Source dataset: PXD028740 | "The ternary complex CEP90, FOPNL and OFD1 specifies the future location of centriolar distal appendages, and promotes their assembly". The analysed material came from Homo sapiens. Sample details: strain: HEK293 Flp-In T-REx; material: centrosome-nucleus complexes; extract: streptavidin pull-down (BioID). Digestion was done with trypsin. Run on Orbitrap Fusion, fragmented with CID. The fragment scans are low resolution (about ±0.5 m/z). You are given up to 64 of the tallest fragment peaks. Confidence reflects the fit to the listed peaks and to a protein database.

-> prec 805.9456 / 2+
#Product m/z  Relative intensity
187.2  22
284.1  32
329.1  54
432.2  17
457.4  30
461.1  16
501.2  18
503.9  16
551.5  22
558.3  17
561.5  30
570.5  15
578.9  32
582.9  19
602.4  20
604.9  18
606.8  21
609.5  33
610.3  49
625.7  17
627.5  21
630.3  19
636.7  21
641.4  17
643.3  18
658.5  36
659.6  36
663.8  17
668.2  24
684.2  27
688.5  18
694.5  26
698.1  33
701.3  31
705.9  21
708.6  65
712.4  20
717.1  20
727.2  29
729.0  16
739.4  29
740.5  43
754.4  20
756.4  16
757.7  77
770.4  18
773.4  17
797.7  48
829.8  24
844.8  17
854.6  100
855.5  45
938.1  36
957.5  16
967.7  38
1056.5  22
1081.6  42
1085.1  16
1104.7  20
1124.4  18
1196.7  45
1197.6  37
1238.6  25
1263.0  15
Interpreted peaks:
  329.1 y3 +PGR
  457.4 y4 +Q
  570.5 y5 +I
  854.6 y9
  967.7 y10 +I
  1081.6 y11 +N
  1196.7 y12 +D
  705.9 y14++ +TI
  757.7 b7
  708.6 y7-H2O
  284.1 b3-H2O
  627.5 b6-NH3
  739.4 b7-H2O
  740.5 b7-NH3
  855.5 y9 isotope
  1197.6 y12 isotope
Leading candidate: VTTIDNIGAGVIQPGR (0.99)
PTMs: none; Measured neutral mass: 1609.877 Da; Termini: one end was not made by the enzyme